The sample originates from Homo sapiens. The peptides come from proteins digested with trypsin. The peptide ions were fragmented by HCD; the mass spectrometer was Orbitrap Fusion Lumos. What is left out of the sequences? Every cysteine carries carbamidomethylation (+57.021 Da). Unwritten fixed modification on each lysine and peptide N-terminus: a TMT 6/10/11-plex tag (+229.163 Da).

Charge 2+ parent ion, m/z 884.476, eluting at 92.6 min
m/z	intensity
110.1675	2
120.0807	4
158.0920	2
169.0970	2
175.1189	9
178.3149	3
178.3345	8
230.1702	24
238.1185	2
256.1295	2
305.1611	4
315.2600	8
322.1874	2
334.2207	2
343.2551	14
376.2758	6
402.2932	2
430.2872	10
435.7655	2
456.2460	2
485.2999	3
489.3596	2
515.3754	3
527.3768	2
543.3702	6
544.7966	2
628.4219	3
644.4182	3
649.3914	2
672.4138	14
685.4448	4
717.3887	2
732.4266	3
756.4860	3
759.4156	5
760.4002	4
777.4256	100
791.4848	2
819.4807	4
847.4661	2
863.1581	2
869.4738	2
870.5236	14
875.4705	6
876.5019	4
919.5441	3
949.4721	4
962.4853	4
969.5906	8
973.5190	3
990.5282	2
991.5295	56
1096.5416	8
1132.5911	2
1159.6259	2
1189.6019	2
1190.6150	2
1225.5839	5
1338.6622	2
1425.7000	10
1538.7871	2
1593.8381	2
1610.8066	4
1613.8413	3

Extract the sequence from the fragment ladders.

The precursor appears at m/z 884.476 with charge 2+; its neutral mass is 1766.937 Da.

Starting from water plus a proton (19.018), the y series reads from the C-terminus:
y1 175.1189: +156.1011 = R
y2 322.1874: +147.0685 = F
y? 777.4256: +455.2382 = an unassigned stretch
y? 949.4721: +172.0465 = a gap that fits D + G (order open)
y? 1096.5416: +147.0695 = F
y? 1225.5839: +129.0423 = E
y? 1338.6622: +113.0783 = L/I
y? 1425.7000: +87.0378 = S
Beyond the last y ion, up to the whole peptide (MH+): 342.24 = L/I with the terminal +229.16

b series | from N-terminus | start H+ (1.007):
b1 343.2551: +342.2478 = L/I with the terminal +229.16
b2 430.2872: +87.0321 = S
b3 543.3702: +113.0830 = L/I
b4 672.4138: +129.0436 = E
b5 819.4807: +147.0669 = F
b6 876.5019: +57.0212 = G
b7 991.5295: +115.0276 = D
b9 1159.6259: +168.0964 = a gap that fits A + P (order open)
b? 1593.8381: +434.2122 = an unassigned stretch
Interval from the last b ion to the full peptide (MH+ less H2O): 156.10 = R

Across the two ladders, b 1159.6259 to the complement of y 322.1874: 287.14 = a gap that fits M + R, or T + W (order open)

Reading, N- to C-terminus: LSLEFGD<168.0964><287.14>FR (unresolved stretches are given as masses). L stands for leucine or isoleucine, which have the same mass.

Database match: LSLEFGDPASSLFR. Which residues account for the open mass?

The gap of 168.0964 is PA, calculated 168.090.
The gap of 287.14 is SSL, calculated 287.148.
Whole peptide: calculated 1766.941 Da, measured 1766.937.

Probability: 99%
Ions assigned:
- Imm-F, 120.0807
- y1-NH3, 158.0920
- internal PA, 169.0970
- y1, 175.1189
- cleaved tag, 230.1702
- internal PAS-H2O, 238.1185
- internal PAS, 256.1295
- y2-NH3, 305.1611
- a1, 315.2600
- y2, 322.1874
- b1, 343.2551
- a2, 402.2932
- b2, 430.2872
- internal PASSL, 456.2460
- a3, 515.3754
- b3, 543.3702
- a4, 644.4182
- b4, 672.4138
- y7-H2O, 759.4156
- y7-NH3, 760.4002
- y7, 777.4256
- a5, 791.4848
- b5, 819.4807
- parent-H2O++, 875.4705
- b6, 876.5019
- y9, 949.4721
- b7-H2O, 973.5190
- b7, 991.5295
- y10, 1096.5416
- b9, 1159.6259
- y11, 1225.5839
- y12, 1338.6622
- y13, 1425.7000
- b13, 1593.8381
Likely interfering peptide: ILATGANVILTTGGIDDM(+15.99)CLK (3+), giving y1 376.2758, y2 489.3596, b3 527.3768, b4 628.4219, y3 649.3914, b5 685.4448, b6 756.4860, b7 870.5236, b8 969.5906